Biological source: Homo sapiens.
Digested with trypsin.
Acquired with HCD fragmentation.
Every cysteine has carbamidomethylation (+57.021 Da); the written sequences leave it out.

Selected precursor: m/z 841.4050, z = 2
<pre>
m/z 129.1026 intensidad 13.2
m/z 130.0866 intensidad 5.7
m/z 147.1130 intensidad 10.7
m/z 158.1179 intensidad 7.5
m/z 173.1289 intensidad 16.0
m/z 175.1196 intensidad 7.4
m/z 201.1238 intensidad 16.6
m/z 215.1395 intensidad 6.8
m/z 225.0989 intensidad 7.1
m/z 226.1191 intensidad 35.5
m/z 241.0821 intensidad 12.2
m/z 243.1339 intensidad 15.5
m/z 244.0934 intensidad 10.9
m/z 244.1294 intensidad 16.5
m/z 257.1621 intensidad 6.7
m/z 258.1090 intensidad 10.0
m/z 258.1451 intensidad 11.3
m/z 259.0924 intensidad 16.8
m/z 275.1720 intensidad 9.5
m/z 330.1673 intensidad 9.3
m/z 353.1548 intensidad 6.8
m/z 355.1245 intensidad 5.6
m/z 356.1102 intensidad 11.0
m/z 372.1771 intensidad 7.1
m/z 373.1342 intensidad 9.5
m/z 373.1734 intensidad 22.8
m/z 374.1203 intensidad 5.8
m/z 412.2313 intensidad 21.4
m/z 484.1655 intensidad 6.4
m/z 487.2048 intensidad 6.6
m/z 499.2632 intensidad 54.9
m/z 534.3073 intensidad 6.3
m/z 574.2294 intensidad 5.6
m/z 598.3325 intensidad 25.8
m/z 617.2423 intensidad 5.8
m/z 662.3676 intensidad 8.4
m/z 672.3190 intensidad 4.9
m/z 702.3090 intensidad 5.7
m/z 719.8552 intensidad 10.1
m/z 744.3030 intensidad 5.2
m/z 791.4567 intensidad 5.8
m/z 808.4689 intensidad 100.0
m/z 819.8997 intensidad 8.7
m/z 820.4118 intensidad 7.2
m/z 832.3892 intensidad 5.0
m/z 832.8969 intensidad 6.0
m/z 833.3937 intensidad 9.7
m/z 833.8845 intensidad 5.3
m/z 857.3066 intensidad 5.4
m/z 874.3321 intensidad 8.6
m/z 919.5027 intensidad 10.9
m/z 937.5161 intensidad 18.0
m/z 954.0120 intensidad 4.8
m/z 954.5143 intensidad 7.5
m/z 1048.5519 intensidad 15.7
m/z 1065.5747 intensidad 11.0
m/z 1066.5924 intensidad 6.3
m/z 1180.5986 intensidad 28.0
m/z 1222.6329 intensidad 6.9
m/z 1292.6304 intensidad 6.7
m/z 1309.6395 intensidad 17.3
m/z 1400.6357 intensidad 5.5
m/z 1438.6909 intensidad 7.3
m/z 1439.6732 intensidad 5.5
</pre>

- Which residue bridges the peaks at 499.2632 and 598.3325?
  Delta = 99.0693; match: valine (V) (residue mass 99.0684).

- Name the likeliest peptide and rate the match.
  (+43.01)-SLEEDQEPIVSHQK
Probability: 99%

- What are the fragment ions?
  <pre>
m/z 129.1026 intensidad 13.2 [y1-H2O]
m/z 130.0866 intensidad 5.7 [y1-NH3]
m/z 147.1130 intensidad 10.7 [y1]
m/z 158.1179 intensidad 7.5 [?]
m/z 173.1289 intensidad 16.0 [?]
m/z 175.1196 intensidad 7.4 [?]
m/z 201.1238 intensidad 16.6 [?]
m/z 215.1395 intensidad 6.8 [int LE-CO]
m/z 225.0989 intensidad 7.1 [int SH]
m/z 226.1191 intensidad 35.5 [b2-H2O]
m/z 241.0821 intensidad 12.2 [int EE-H2O]
m/z 243.1339 intensidad 15.5 [int LE]
m/z 244.0934 intensidad 10.9 [int DQ]
m/z 244.1294 intensidad 16.5 [b2]
m/z 257.1621 intensidad 6.7 [y2-H2O]
m/z 258.1090 intensidad 10.0 [int QE]
m/z 258.1451 intensidad 11.3 [y2-NH3]
m/z 259.0924 intensidad 16.8 [int EE]
m/z 275.1720 intensidad 9.5 [y2]
m/z 330.1673 intensidad 9.3 [?]
m/z 353.1548 intensidad 6.8 [int SHQ]
m/z 355.1245 intensidad 5.6 [int EDQ-H2O]
m/z 356.1102 intensidad 11.0 [int EED-H2O]
m/z 372.1771 intensidad 7.1 [int LEE]
m/z 373.1342 intensidad 9.5 [int EDQ]
m/z 373.1734 intensidad 22.8 [b3]
m/z 374.1203 intensidad 5.8 [int EED]
m/z 412.2313 intensidad 21.4 [y3]
m/z 484.1655 intensidad 6.4 [?]
m/z 487.2048 intensidad 6.6 [int LEED]
m/z 499.2632 intensidad 54.9 [y4]
m/z 534.3073 intensidad 6.3 [int PIVSH]
m/z 574.2294 intensidad 5.6 [?]
m/z 598.3325 intensidad 25.8 [y5]
m/z 617.2423 intensidad 5.8 [b5]
m/z 662.3676 intensidad 8.4 [int PIVSHQ]
m/z 672.3190 intensidad 4.9 [?]
m/z 702.3090 intensidad 5.7 [?]
m/z 719.8552 intensidad 10.1 [?]
m/z 744.3030 intensidad 5.2 [?]
m/z 791.4567 intensidad 5.8 [?]
m/z 808.4689 intensidad 100.0 [y7]
m/z 819.8997 intensidad 8.7 [?]
m/z 820.4118 intensidad 7.2 [?]
m/z 832.3892 intensidad 5.0 [?]
m/z 832.8969 intensidad 6.0 [p-NH3++]
m/z 833.3937 intensidad 9.7 [p-NH3++ isotope]
m/z 833.8845 intensidad 5.3 [?]
m/z 857.3066 intensidad 5.4 [?]
m/z 874.3321 intensidad 8.6 [?]
m/z 919.5027 intensidad 10.9 [y8-H2O]
m/z 937.5161 intensidad 18.0 [y8]
m/z 954.0120 intensidad 4.8 [?]
m/z 954.5143 intensidad 7.5 [?]
m/z 1048.5519 intensidad 15.7 [y9-NH3]
m/z 1065.5747 intensidad 11.0 [y9]
m/z 1066.5924 intensidad 6.3 [?]
m/z 1180.5986 intensidad 28.0 [y10]
m/z 1222.6329 intensidad 6.9 [?]
m/z 1292.6304 intensidad 6.7 [?]
m/z 1309.6395 intensidad 17.3 [y11]
m/z 1400.6357 intensidad 5.5 [?]
m/z 1438.6909 intensidad 7.3 [y12]
m/z 1439.6732 intensidad 5.5 [?]
</pre>

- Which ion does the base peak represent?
  m/z 808.4689 is assigned as y7, that is, the last 7 residues (PIVSHQK), charge 1+.

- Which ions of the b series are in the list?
  b2, b3 and b5.

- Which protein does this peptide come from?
  Elongin-A (ELOA, Q14241), residues 196 to 209.

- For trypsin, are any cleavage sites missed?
  Missed cleavages: none.